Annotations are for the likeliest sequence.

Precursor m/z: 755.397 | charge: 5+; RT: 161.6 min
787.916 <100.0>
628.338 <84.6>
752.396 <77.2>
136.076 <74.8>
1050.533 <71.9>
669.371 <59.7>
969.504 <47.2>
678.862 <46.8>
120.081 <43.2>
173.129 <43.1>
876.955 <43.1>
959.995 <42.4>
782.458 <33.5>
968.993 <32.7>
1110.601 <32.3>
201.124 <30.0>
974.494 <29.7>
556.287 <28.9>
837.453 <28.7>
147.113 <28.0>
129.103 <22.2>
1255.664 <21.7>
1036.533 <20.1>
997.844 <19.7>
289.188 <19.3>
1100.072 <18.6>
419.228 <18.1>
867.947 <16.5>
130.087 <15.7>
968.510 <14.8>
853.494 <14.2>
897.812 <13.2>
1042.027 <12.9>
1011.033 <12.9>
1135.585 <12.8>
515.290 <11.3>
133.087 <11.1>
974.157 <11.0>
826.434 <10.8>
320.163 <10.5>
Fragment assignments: y1 (147.113); y3 (289.188); y10++ (515.290); y12 (1255.664); y12++ (628.338); y12+++ (419.228); y13++ (678.862); y14++ (752.396); y15++ (787.916); y16++ (837.453); y19++ (1011.033); y27+++ (974.157); y28+++ (997.844); b5 (556.287); b6 (669.371); b7 (782.458); b8 (853.494); b9 (968.510); b15++ (826.434); b16++ (876.955); b18++ (968.993); b19++ (1050.533); b20++ (1100.072); b21++ (1135.585); y1-H2O (129.103); y1-NH3 (130.087); y2-NH3 (201.124); b16-H2O++ (867.947); b18-H2O++ (959.995); b19-NH3++ (1042.027); int. AFT (320.163); imm. F (120.081); imm. Y (136.076); y27+++ isotope (974.494)
Best candidate: NGRVEIIAN[+0.9840]DQGNRITPSYVAFTPEGERLIGDAAK [65%] or NGRVEIIANDQGN[+0.9840]RITPSYVAFTPEGERLIGDAAK [15%] or NGRVEIIANDQ[+0.9840]GNRITPSYVAFTPEGERLIGDAAK [10%]
Protein: Endoplasmic reticulum chaperone BiP (HSPA5, P11021); Location: 47-81; Protein's organism: Homo sapiens

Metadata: In terms of species, the sample is from Homo sapiens. Recorded for this sample: method: Q Exactive, LC-MS/MS. Proteolysis: trypsin. Precursor fragmentation: HCD.